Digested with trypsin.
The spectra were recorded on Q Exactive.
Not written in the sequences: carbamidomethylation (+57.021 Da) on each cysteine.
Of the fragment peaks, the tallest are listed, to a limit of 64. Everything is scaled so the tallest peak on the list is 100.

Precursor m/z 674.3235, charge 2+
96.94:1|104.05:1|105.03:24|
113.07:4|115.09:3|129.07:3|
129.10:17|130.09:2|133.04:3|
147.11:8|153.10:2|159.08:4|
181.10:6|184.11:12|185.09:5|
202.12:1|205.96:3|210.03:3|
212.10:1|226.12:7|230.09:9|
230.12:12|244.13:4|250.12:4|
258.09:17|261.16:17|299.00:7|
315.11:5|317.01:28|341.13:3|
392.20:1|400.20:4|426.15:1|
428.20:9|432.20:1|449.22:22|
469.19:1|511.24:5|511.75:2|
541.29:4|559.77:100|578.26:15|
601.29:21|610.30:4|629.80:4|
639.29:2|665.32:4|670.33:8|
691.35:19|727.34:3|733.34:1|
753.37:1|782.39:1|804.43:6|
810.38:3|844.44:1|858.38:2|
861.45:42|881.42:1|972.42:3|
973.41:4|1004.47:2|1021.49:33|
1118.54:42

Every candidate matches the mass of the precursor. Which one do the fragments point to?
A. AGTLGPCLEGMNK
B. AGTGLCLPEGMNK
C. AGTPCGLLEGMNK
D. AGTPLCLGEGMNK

C, peptide AGTPCGLLEGMNK.

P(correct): 99%
Ion assignments:
104.05 M immonium
129.07 b2
129.10 y1-18
130.09 y1-17
133.04 C(cam) immonium
147.11 y1
159.08 internal-GT
202.12 a3
212.10 b3-18
230.09 internal-PC-28
230.12 b3
244.13 y2-17
258.09 internal-PC
261.16 y2
315.11 internal-PCG
392.20 y3
428.20 internal-PCGL
432.20 y4-17
449.22 y4
469.19 b5-18
511.24 y9^2
541.29 internal-PCGLL
559.77 y10^2
578.26 y5
601.29 y11-18^2
610.30 y11^2
629.80 y12-18^2
639.29 b7-18
665.32 precursor-18^2
670.33 internal-PCGLLE
691.35 y6
804.43 y7
861.45 y8
881.42 b9-18
1004.47 y9-17
1021.49 y9
1118.54 y10